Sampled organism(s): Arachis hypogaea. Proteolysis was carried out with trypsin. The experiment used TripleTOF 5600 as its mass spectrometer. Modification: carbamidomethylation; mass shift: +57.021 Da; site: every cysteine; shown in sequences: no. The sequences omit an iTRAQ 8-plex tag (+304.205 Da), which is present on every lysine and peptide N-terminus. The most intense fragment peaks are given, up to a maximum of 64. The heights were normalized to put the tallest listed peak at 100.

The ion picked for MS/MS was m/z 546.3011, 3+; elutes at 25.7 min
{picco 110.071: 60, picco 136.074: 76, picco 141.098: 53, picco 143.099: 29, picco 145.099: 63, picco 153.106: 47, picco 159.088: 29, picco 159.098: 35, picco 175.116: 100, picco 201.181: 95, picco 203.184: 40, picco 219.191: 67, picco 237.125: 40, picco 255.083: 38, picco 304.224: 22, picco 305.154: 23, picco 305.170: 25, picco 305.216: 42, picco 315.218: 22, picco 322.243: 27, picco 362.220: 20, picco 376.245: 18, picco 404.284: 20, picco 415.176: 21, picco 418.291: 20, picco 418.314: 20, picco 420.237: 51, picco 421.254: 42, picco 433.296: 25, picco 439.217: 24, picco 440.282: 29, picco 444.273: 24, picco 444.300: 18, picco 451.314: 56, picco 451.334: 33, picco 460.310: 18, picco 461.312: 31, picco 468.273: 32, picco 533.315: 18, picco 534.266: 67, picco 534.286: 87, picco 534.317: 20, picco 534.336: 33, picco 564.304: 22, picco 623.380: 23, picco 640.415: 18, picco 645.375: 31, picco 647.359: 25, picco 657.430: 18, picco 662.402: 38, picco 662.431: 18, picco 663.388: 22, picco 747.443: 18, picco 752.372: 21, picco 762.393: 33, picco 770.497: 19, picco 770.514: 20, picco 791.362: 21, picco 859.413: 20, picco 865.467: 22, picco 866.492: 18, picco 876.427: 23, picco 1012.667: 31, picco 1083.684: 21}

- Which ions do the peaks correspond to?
  175.116 → y(1)
421.254 → y(3)
534.336 → y(4)
662.402 → y(5)
420.237 → b(1)
534.286 → b(2)
647.359 → b(3)
762.393 → b(4)
876.427 → b(5)
305.154 → y(2)-NH3
645.375 → y(5)-NH3
859.413 → b(5)-NH3
440.282 → int(VQIV)

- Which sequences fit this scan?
  DNIDNVQIVFR - almost certain

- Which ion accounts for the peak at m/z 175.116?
  The ion y(1) gives the peak at m/z 175.116; it corresponds to the last residue (R), charge 1+.

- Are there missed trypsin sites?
  No, none.